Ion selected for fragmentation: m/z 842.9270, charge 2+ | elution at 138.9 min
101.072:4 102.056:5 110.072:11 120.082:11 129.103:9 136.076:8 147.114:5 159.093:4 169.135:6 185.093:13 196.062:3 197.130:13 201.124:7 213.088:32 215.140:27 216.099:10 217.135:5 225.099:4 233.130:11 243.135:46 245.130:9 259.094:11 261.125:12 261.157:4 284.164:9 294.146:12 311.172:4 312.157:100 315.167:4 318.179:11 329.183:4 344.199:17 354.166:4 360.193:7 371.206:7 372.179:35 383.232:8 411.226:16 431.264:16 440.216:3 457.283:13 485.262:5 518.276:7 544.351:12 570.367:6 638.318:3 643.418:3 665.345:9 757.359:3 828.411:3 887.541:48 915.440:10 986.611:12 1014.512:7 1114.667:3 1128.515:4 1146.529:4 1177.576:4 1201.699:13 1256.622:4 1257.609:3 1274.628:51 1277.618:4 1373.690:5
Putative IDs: {"DPVVPYVSYFFSHK": 0.99}
Molecular formula: C83H113N17O21 | Monoisotopic mass: 1683.8297 Da | Precursor mass error: +5.8 ppm | From protein: Carnitine O-acetyltransferase, mitochondrial (CAT2, Q5AMQ5) | Protein positions: 123-136 | Protein's organism: Candida albicans | Neutral mass: 1683.839 Da | Order not shown by the fragments: D1-P2, S12-H13
Assignments: b3+ 312.157, y10+ 1274.628, b2+ 213.088, b4+ 411.226, int(PV) 197.130, a2+ 185.093, b3-H2O+ 294.146, int(PY) 261.125, Imm-F 120.082, int(PY-CO) 233.130, Imm-H 110.072, y7+ 915.440, a3+ 284.164, y1-H2O+ 129.103, y5+ 665.345, Imm-Y 136.076, a4+ 383.232, y3+ 371.206, int(VPY) 360.193, y8+ 1014.512, y4+ 518.276, int(PV-CO) 169.135, y1+ 147.114, y11+ 1373.690, y10-H2O+ 1256.622, int(SH) 225.099, y9+ 1177.576, y10-NH3+ 1257.609, y6+ 828.411, int(PYVSYF) 757.359
Probably co-isolated: IEELSQVPFVILGNK (2+), giving b2+ 243.135, y2+ 261.157, y3+ 318.179, b3+ 372.179, y4+ 431.264, b4+ 485.262, y5+ 544.351, y6+ 643.418, y8+ 887.541, y9+ 986.611, y10+ 1114.667, y11+ 1201.699

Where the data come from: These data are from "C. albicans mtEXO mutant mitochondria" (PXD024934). Organism: Candida albicans. Recorded for this sample: material: isolated mitochondria; extract: FASP trypsin digest. For digestion, trypsin was used. Instrument used: LTQ Orbitrap Elite. Fragmentation used: HCD.